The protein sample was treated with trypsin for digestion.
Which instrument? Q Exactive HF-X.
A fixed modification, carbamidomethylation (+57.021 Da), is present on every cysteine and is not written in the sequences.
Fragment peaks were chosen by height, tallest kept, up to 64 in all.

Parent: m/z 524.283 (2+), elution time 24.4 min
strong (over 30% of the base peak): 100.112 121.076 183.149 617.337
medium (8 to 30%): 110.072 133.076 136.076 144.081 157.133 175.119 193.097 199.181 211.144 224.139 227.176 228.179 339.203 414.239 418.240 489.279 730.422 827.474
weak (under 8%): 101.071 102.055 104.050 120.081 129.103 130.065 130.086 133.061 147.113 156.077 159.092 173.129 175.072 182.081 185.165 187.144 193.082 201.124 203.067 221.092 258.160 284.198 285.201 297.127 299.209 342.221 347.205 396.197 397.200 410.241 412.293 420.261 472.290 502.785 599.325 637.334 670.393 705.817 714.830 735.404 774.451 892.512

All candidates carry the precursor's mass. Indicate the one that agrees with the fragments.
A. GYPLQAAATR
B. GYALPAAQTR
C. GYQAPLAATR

Final answer: A, GYPLQAAATR.

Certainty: 99%
Peak labels:
ion	m/z
y6+	617.337
a2+	193.097
y8+	827.474
y5+	489.279
y8++	414.239
y7+	730.422
immonium Y	136.076
y1+	175.119
y4+	418.240
int PLQ	339.203
immonium Q	101.071
y3+	347.205
int PLQA	410.241
b2+	221.092
y6-H2O+	599.325